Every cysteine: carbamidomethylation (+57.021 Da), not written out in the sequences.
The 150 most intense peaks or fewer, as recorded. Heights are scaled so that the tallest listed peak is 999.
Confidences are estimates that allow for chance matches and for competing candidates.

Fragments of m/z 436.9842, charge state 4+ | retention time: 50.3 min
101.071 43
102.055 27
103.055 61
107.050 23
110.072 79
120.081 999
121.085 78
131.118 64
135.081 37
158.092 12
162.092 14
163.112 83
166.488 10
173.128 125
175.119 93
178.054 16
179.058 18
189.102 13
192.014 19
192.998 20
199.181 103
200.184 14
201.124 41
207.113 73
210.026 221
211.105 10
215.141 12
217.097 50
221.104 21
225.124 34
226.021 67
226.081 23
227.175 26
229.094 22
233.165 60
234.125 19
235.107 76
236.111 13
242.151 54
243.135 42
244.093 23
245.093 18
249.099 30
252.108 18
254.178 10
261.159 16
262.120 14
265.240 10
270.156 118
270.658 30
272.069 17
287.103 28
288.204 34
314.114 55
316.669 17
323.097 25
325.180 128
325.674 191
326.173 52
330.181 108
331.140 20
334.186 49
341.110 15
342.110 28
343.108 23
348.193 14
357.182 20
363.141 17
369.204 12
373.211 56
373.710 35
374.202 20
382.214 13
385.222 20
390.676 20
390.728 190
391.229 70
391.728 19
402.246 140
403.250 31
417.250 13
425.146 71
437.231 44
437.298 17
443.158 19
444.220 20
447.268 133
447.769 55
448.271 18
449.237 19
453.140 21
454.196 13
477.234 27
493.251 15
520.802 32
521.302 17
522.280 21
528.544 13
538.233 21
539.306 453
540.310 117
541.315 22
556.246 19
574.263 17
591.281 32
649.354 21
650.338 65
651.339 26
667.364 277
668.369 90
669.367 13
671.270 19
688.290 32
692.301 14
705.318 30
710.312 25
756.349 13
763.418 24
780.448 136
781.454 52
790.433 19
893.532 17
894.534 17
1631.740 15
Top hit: FSLENNFLLQHNIR (confident)
Chemical formula: C79H121N23O22 | Precursor error: +1.2 ppm | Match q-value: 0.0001 | Source protein: Signal transducer and activator of transcription 1-alpha/beta (STAT1, P42224) | Taxon: Homo sapiens | Observed mass: 1743.908 Da | Residues whose order the peaks leave open: F1-S2
Explained peaks: 101.071 (immonium Q), 102.055 (immonium E), 110.072 (immonium H), 120.081 (immonium F), 121.085 (immonium F M+1), 158.092 (y1-NH3), 173.128 (int SL-CO), 175.119 (y1), 199.181 (int LL-CO), 200.184 (int LL-CO M+1), 201.124 (int SL), 207.113 (a2), 215.141 (int LE-CO), 217.097 (b2-H2O), 225.124 (int LE-H2O), 226.081 (int EN-H2O), 227.175 (int LL), 229.094 (int NN), 233.165 (int FL-CO), 234.125 (int NF-CO), 235.107 (b2), 236.111 (b2 M+1), 242.151 (int LQ), 243.135 (int LE), 244.093 (int EN), 252.108 (int HN), 261.159 (int FL), 262.120 (int NF), 270.156 (y4 2+), 270.658 (y4 2+ M+1), 288.204 (y2), 325.674 (y5-NH3 2+), 326.173 (y5-NH3 2+ M+1), 330.181 (b3-H2O), 334.186 (y5 2+), 348.193 (b3), 382.214 (y6-NH3 2+), 385.222 (y3-NH3), 390.728 (y6 2+), 391.229 (y6 2+ M+1), 391.728 (y6 2+ M+2), 402.246 (y3), 403.250 (y3 M+1), 447.268 (y7 2+), 447.769 (y7 2+ M+1), 448.271 (y7 2+ M+2), 449.237 (a4), 477.234 (b4), 493.251 (int LQHN), 520.802 (y8 2+), 521.302 (y8 2+ M+1), 522.280 (y4-NH3), 539.306 (y4), 540.310 (y4 M+1), 541.315 (y4 M+2), 591.281 (b5), 650.338 (y5-NH3), 651.339 (y5-NH3 M+1), 667.364 (y5), 668.369 (y5 M+1), 669.367 (y5 M+2), 688.290 (b6-NH3), 705.318 (b6), 763.418 (y6-NH3), 780.448 (y6), 781.454 (y6 M+1), 893.532 (y7), 894.534 (y7 M+1)

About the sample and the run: Protease: trypsin. These are HCD spectra acquired on Q Exactive.